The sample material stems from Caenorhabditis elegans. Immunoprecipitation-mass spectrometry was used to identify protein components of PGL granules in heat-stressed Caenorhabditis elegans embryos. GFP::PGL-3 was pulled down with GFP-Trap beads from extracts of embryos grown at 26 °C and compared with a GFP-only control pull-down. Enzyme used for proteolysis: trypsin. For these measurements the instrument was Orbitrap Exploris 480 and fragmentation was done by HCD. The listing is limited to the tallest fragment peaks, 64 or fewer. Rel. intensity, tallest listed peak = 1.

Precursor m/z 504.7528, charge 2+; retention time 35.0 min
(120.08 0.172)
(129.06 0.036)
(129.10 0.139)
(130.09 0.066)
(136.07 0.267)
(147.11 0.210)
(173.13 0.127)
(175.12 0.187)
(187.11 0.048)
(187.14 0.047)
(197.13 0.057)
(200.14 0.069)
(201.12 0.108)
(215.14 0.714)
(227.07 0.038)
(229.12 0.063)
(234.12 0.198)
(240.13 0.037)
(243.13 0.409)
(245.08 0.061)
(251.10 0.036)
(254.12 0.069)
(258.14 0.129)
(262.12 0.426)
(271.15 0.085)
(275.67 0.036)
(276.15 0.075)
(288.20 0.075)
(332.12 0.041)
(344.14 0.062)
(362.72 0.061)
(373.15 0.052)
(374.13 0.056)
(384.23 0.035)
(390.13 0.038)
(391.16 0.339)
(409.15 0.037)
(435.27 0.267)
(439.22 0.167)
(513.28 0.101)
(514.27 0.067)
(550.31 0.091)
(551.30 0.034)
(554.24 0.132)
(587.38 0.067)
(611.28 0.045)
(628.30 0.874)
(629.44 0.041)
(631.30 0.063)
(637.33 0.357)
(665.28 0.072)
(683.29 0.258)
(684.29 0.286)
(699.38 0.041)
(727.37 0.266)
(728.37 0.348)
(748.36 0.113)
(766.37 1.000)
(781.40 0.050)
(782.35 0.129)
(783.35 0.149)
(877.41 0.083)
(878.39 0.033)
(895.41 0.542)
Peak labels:
imm. F: 120.08
y1: 175.12
a2: 215.14
b2: 243.13
y2: 288.20
y3: 435.27
y5: 637.33
y6-H2O: 748.36
y6: 766.37
y7-H2O: 877.41
y7-NH3: 878.39
y7: 895.41
Peptide: LEESDFLR
How sure: near certain
Elemental formula: C44H69N11O16
Calculated monoisotopic mass: 1007.4924 Da
Share of listed intensity explained: 38%
Protein: Putative protein tag-52 (tag-52, Q11100)
Position in protein: 412-419
Taxon: Caenorhabditis elegans
Measured neutral mass: 1007.491 Da
Order taken from the database: S4-D5